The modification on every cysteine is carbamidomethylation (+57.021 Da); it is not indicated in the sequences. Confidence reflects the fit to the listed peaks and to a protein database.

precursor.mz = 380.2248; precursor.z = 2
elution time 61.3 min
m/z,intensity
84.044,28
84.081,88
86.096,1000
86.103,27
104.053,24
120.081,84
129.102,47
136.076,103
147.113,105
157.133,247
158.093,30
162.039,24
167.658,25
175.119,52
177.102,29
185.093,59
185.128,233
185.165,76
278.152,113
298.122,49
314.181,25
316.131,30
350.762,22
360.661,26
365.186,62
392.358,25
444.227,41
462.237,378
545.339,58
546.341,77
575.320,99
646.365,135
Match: LALPSMK (prob. 99%)
Mass error: -1.3 ppm | Organism: Cupriavidus metallidurans | Residues whose order the peaks leave open: none
Fragment matches:
- 86.096: immonium L/I
- 462.237: y4
- 157.133: a2
- 185.128: b2
- 646.365: y6
- 278.152: y2
- 147.113: y1
- 575.320: y5
- 84.081: immonium K-NH3
- 365.186: y3
- 185.093: PS internal
- 298.122: PSM-H2O internal
- 129.102: y1-H2O
- 444.227: y4-H2O
- 316.131: PSM internal
- 104.053: immonium M

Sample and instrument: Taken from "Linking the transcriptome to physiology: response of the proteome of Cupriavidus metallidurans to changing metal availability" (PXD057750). Species sampled: Cupriavidus metallidurans CH34. Experimental condition: medium: Tris-buffered mineral salt medium with sodium gluconate. Digestion: trypsin. Fragmentation was carried out by HCD, with Orbitrap Exploris 480 as the instrument.